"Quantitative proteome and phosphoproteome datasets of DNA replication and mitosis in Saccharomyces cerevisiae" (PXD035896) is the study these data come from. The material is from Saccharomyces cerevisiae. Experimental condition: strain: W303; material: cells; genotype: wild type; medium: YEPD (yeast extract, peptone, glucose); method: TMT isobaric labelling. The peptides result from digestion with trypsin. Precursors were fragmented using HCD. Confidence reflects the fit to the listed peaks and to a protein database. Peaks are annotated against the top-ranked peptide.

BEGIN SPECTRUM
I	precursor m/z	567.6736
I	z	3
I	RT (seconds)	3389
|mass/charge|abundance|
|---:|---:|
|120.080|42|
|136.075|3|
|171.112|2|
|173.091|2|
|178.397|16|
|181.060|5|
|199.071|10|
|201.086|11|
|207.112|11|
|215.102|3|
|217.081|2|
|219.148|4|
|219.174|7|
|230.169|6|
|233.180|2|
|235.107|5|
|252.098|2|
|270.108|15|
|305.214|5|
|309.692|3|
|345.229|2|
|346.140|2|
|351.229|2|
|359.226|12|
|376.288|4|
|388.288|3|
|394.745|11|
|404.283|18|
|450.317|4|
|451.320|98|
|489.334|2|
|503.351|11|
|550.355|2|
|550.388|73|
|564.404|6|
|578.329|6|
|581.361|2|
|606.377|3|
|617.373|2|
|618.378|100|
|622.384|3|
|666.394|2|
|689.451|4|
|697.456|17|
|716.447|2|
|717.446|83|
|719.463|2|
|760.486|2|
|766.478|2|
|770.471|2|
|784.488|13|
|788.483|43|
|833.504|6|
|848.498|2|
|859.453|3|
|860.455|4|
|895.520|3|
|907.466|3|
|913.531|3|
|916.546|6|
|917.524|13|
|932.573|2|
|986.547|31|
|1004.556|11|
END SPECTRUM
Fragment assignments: 451.320 is y1 +K[TMTpro], 550.388 is y2 +V, 697.456 is y3 +F, 784.488 is y4 +S, 913.531 is y5 +E, 404.283 is b1 +[TMTpro]-V, 503.351 is b2 +V, 618.378 is b3 +D, 717.446 is b4 +V, 788.483 is b5 +A, 917.524 is b6 +E, 1004.556 is b7 +S, 766.478 is y4-18, 895.520 is y5-18, 770.471 is b5-18, 986.547 is b7-18, 376.288 is a1, 689.451 is a4, 760.486 is a5, 171.112 is int VA, 173.091 is int AE-28, 199.071 is int ES-18, 201.086 is int AE, 207.112 is int SF-28, 215.102 is int VD, 217.081 is int ES, 235.107 is int SF, 120.080 is imm(F), 305.214 is whole tag
Rank 1: [TMTpro]-VVDVAESFVK[TMTpro]
Certainty: 0.99
Not ruled out: n/a
Theoretical neutral mass: 1700.0006 Da
Mass error: -0.9 ppm
Bonds covered: 9 of 9
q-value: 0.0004
Protein: Silent chromatin protein ESC1 (ESC1, Q03661)
Position in protein: 1160-1169
Organism: Saccharomyces cerevisiae
Precursor neutral mass: 1699.999 Da
Order taken from the database: none